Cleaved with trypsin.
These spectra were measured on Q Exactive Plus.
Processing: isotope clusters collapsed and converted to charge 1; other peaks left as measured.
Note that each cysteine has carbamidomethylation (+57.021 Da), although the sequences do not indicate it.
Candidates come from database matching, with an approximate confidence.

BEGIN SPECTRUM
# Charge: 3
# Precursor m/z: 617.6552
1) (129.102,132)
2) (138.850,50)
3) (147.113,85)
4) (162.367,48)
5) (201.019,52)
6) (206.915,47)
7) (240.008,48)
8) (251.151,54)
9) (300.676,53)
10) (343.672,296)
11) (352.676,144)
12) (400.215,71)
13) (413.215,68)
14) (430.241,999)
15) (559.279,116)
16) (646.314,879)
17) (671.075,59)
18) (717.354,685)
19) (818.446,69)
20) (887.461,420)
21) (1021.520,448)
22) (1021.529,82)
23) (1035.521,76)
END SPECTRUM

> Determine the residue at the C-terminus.
Arginine (R)

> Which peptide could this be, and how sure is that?
HLQHSTLFGLASEPSAR
Match probability: 99%

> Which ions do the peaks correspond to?
y4 = 430.241, y6 = 646.314, y7 = 717.354, b9 = 1021.520, y9 = 887.461, b6-H2O++ = 343.672, b6++ = 352.676, y5 = 559.279, b7-H2O++ = 400.215, y4-NH3 = 413.215, b2 = 251.151

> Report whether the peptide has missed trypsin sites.
The peptide contains none.